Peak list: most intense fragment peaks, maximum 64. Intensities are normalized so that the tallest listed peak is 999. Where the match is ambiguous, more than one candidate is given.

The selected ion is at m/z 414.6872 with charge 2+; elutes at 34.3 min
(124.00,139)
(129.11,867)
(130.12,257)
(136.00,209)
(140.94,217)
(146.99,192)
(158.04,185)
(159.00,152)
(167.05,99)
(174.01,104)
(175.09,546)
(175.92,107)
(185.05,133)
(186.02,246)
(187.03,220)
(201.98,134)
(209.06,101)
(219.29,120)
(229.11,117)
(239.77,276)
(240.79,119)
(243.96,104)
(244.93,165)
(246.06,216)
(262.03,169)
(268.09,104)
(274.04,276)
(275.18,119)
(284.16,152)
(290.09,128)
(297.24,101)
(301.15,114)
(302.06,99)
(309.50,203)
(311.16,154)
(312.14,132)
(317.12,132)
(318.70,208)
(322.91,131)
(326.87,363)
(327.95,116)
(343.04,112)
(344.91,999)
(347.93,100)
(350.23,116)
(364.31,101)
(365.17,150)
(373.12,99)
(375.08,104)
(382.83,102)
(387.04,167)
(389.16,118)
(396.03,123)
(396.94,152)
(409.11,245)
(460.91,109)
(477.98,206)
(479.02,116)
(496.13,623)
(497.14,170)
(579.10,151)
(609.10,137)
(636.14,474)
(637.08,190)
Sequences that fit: {"GAGM[+15.9949]SFSR": "near certain"}
Modified residues: oxidation on M4
Theoretical neutral mass: 827.3596 Da
Bonds covered: 6 of 7
Source protein: E3 ubiquitin-protein ligase RNF123 (RNF123, Q5XPI4)
Residues: 5-12
Protein's organism: Homo sapiens
Observed mass: 827.360 Da
Stretches of unproven order: G1-A2
Labelled peaks: 129.11 = b2 | 158.04 = a3 or y1-NH3 | 175.09 = y1 | 186.02 = b3 | 262.03 = y2 | 409.11 = y3 | 496.13 = y4 | 497.14 = y4 13C | 636.14 = b7-H2O | 637.08 = b7-H2O 13C

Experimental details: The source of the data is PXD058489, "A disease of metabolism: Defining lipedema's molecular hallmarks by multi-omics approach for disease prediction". organism=Homo sapiens. For digestion, trypsin was used. Acquired on Orbitrap Fusion Lumos. Low-resolution MS/MS; allow 0.5 m/z on fragment masses.